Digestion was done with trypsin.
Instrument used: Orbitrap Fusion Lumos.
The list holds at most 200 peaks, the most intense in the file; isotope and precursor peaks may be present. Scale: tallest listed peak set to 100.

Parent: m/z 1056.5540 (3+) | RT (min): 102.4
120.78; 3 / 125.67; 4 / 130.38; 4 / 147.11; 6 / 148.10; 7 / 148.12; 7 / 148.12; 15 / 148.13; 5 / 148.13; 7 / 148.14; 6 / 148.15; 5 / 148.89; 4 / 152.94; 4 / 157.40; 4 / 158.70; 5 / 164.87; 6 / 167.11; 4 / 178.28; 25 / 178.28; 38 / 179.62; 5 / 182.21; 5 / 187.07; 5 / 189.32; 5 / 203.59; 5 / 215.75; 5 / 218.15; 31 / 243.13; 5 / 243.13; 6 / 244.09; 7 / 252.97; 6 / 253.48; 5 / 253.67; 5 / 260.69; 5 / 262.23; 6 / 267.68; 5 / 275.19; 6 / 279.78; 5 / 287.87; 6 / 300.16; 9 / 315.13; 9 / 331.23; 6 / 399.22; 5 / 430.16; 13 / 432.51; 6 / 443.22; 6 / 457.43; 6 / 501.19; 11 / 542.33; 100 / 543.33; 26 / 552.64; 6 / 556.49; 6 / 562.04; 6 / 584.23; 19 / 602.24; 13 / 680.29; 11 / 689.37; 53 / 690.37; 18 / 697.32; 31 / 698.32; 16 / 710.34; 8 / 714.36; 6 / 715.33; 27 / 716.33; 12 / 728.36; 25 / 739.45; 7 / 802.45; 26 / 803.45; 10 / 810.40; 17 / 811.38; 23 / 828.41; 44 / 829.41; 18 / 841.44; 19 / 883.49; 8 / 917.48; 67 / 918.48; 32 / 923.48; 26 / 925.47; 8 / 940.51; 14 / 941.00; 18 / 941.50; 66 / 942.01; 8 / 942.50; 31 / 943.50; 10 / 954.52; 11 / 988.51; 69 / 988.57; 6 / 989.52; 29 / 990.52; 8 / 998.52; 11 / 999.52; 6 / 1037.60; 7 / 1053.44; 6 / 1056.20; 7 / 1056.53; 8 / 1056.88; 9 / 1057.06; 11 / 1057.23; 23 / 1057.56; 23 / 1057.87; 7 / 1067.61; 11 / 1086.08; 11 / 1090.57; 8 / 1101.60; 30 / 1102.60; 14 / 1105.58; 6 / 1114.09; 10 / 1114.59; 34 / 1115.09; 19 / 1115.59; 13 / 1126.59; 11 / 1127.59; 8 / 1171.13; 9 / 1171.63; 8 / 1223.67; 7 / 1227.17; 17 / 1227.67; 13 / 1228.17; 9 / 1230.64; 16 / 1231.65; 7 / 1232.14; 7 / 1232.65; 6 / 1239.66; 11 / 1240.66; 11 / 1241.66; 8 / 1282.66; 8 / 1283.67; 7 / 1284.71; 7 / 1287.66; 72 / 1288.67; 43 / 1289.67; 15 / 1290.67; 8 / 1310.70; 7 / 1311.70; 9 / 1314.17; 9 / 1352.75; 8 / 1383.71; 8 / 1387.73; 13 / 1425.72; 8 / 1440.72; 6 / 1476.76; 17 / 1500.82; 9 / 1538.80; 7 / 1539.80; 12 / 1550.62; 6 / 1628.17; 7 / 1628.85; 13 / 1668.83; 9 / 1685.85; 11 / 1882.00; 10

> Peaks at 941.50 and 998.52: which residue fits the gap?
The gap is 57.02, which matches glycine (G), residue mass 57.02.

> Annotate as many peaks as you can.
147.11 = y1 +K; 218.15 = y2 +A; 331.23 = y3 +L; 542.33 = y5 +PN; 689.37 = y6 +M[+15.9949]; 802.45 = y7 +I; 917.48 = y8 +D; 988.51 = y9 +A; 1101.60 = y10 +L; 1230.64 = y11 +E; 1287.66 = y12 +G; 1628.85 = y15 +ELV; 1114.09 = y23++; 1227.17 = y25++ +LI; 244.09 = b2 +NE; 315.13 = b3 +A; 430.16 = b4 +D; 501.19 = b5 +A; 602.24 = b6 +T; 715.33 = b7 +I; 828.41 = b8 +L; 941.50 = b9 +I; 998.52 = b10 +G; 1282.66 = b14; 1383.71 = b15 +T; 1440.72 = b16 +G; 1539.80 = b17 +V; 1668.83 = b18 +E; 1037.60 = y10-CH4SO; 1223.67 = y12-CH4SO; 584.23 = b6-H2O; 697.32 = b7-H2O; 810.40 = b8-H2O; 811.38 = b8-NH3; 923.48 = b9-H2O; 187.07 = int AD; 243.13 = int EL; 300.16 = int GEL; 399.22 = int GVEL; 543.33 = y5 13C; 690.37 = y6 13C; 698.32 = b7-H2O 13C; 716.33 = b7 13C; 803.45 = y7 13C; 829.41 = b8 13C; 918.48 = y8 13C; 942.50 = b9 13C; 943.50 = b9 13C2; 989.52 = y9 13C; 990.52 = y9 13C2; 999.52 = b10 13C; 1102.60 = y10 13C; 1227.67 = y25++ 13C; 1228.17 = y25++ 13C2; 1231.65 = y11 13C; 1232.65 = y11 13C2; 1283.67 = b14 13C; 1288.67 = y12 13C; 1289.67 = y12 13C2; 1290.67 = y12 13C3

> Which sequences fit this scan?
NEADATILIGGGGLTGVELVGELADIM[+15.9949]PNLAK [99%]

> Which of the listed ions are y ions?
y1, y2, y3, y5, y6, y7, y8, y9, y10, y11, y12, y15, y23 and y25.

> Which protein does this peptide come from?
NADH dehydrogenase-like protein YjlD (yjlD, P80861), residues 151 to 182.